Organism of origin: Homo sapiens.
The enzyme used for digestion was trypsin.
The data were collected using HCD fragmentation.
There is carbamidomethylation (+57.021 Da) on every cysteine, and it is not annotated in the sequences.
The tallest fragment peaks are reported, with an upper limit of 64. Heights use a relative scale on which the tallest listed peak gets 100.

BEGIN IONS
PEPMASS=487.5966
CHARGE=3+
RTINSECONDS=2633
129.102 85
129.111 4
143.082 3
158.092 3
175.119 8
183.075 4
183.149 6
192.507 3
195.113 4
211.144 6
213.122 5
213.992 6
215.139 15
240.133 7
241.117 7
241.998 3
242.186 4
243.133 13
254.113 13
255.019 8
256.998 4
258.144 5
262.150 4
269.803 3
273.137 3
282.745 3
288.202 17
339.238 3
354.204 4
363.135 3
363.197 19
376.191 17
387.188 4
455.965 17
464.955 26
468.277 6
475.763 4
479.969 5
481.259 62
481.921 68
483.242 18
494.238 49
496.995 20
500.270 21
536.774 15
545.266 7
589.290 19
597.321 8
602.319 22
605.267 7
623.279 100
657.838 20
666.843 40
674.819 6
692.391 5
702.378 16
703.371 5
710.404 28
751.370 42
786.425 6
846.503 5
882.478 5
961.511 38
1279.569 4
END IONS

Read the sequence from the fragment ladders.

The 3+ precursor at m/z 487.5966 corresponds to a neutral mass of 1459.768 Da.

In the y series, reading runs from the C-terminus and begins at water plus a proton (19.018):
y1 175.119: +156.101 = R
y2 262.150: +87.031 = S
y3 363.197: +101.047 = T
y4 494.238: +131.041 = M
y5 623.279: +129.041 = E
y6 751.370: +128.091 = K
y8 961.511: +210.141 = tentatively L/I + P, order unknown
Step from the final y ion to the whole peptide (MH+): 499.26 = a gap (residues unknown)

Starting from a proton (1.007), the b series reads from the N-terminus:
b2 258.144: +257.137 = tentatively E + K, or R + T, order unknown
b4 500.270: +242.126 = tentatively E + L/I, or K + N, order unknown
b5 597.321: +97.051 = P
b6 710.404: +113.083 = L/I

Result: (257.137 Da)(242.126 Da)PLKEMTSR, incomplete where a mass is shown. L is written for L/I.

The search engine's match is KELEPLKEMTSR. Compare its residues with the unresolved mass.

257.137 Da is KE, whose residues add up to 257.138.
242.126 Da is LE, whose residues add up to 242.127.
The whole peptide comes to 1459.770 Da, against 1459.768 measured.

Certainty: confident
Peak assignments: y1-NH3 (158.092), y1 (175.119), int PL-CO (183.149), int PL (211.144), int EL-CO (215.139), b2-H2O (240.133), b2-NH3 (241.117), int LK (242.186), int EL (243.133), b2 (258.144), y2 (262.150), int PLK (339.238), b3-NH3 (354.204), y3 (363.197), y6++ (376.191), int EPLK (468.277), b8-NH3++ (475.763), y8++ (481.259), precursor-NH3+++ (481.921), b4-NH3 (483.242), y4 (494.238), b4 (500.270), y9-H2O++ (536.774), b5 (597.321), y10++ (602.319), y5-H2O (605.267), y5 (623.279), y11-H2O++ (657.838), y11++ (666.843), b6-H2O (692.391), b6 (710.404), y6 (751.370), y8 (961.511)